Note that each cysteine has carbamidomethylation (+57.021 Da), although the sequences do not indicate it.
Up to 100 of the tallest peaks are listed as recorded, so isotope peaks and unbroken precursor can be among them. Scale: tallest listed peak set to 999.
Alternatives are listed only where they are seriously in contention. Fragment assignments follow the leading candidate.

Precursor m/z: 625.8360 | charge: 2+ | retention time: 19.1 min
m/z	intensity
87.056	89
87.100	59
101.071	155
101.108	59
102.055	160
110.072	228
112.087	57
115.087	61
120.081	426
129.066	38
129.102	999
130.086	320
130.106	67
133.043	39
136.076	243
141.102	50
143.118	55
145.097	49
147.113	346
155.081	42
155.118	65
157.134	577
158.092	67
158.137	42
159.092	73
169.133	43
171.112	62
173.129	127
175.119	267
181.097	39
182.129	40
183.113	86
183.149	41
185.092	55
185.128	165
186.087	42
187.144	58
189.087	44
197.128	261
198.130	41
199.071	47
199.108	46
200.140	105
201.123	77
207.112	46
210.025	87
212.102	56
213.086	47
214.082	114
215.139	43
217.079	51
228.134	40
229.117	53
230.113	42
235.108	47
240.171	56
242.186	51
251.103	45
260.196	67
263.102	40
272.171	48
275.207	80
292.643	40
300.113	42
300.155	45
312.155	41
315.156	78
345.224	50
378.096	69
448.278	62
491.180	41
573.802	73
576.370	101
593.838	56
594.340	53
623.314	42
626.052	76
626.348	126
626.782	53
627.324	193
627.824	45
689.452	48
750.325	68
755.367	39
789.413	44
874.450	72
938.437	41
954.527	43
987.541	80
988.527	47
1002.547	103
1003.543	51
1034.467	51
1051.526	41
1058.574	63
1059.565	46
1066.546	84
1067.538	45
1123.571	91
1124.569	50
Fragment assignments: 147.113 [y1+ +K], 260.196 [y2+ +L], 448.278 [y4+ +ST], 938.437 [y8+], 1051.526 [y9+ +L], 200.140 [b2+ +KA], 129.102 [y1-H2O+], 130.086 [y1-NH3+], 242.186 [y2-H2O+], 874.450 [y8-CH4SO+], 1058.574 [y10-CH4SO+], 182.129 [b2-H2O+], 183.113 [b2-NH3+], 101.108 [a1+], 593.838 [parent-CH4SO++], 130.106 [y1-H2O+ isotope], 594.340 [parent-CH4SO++ isotope]
Peptide: KALDDM[+15.9949]ISTLK
ID confidence: 90%
Competing matches: none in contention
Modifications: oxidation on M6
Molecular formula: C53H95N13O19S
Monoisotopic mass: 1249.6588 Da
Error: -1.1 ppm
Explained intensity: 27%
Backbone bonds with an ion: 5 of 10
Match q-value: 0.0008
Protein match: T-complex protein 1 subunit gamma (CCT3, P49368)

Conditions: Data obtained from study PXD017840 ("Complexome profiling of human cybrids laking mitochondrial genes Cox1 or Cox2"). The sample derives from Homo sapiens. Complexome profiling asks how mitochondrial respiratory chain complexes and supercomplexes depend on each other structurally. Sample details: run type: fraction series; strain: 143B osteosarcoma-derived cybrid; genotype: lacking mitochondrial MT-CO2 (Cox2); extract: blue-native gel slice, in-gel tryptic digest; fraction: 36. The peptides come from proteins digested with trypsin. MS instrument: Q Exactive | fragmentation: HCD.